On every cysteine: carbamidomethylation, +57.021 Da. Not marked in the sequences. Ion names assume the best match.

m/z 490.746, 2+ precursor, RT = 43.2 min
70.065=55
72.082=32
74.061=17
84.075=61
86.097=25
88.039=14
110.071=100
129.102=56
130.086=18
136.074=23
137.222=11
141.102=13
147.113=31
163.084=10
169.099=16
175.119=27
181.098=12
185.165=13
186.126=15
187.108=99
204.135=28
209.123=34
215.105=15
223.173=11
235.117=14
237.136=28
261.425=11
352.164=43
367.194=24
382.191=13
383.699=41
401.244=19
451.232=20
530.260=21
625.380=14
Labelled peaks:
- y1, 147.113
- y2, 204.135
- y4, 530.260
- y6^2, 383.699
- b2, 215.105
- b3, 352.164
- b4, 451.232
- y1-18, 129.102
- y1-17, 130.086
- y2-18, 186.126
- a1, 88.039
- a2, 187.108
- VH internal, 237.136
- imm(V), 72.082
- imm(H), 110.071
- imm(Y), 136.074
Top hit: DVHVYYGK
Reliability: 0.99
Modifications: none
Calculated monoisotopic mass: 979.4763 Da
Matched intensity: 59%
Cleavages seen: 5 of 7
Source protein: Phosphate import ATP-binding protein PstB 2 (pstB2, Q97Q34)
Organism: Streptococcus pneumoniae
Measured neutral mass: 979.477 Da

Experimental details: Species in the dataset: Streptococcus pneumoniae TIGR4 and Streptococcus pneumoniae D39. Experimental condition: strain: TIGR4; genotype: wild type; material: cell lysate; extract: size-exclusion fractions 4-5, >10 kDa, SDS-PAGE band. Digestion was done with trypsin. For these measurements the instrument was Q Exactive HF.